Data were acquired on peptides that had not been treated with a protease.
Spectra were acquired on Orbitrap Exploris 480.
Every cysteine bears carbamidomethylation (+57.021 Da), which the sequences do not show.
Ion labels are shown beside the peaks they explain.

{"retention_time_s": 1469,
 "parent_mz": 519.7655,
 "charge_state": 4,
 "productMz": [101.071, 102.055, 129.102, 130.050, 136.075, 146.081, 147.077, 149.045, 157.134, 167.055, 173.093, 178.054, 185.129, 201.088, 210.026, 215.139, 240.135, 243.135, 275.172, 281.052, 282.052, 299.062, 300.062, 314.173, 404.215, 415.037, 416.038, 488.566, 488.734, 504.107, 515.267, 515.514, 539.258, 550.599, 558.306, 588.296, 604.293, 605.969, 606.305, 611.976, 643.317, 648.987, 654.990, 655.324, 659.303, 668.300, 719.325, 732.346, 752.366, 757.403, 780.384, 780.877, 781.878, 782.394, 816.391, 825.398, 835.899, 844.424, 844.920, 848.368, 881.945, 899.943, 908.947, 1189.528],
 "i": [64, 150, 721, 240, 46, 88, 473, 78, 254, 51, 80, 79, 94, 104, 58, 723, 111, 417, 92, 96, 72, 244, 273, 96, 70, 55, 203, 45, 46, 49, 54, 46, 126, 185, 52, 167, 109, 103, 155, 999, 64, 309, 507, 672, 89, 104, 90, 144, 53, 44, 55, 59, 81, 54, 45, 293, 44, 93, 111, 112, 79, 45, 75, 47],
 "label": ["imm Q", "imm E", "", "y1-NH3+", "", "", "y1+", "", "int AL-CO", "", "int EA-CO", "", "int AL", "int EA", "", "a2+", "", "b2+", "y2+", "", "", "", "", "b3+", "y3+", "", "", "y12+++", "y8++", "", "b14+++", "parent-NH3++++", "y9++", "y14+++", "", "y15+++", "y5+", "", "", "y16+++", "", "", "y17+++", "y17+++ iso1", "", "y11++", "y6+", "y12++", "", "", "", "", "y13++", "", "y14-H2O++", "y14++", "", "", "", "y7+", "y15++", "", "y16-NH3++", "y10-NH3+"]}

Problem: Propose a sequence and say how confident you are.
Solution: LEALSVKEETKEDAEEKQ
Assignment confidence: 0.99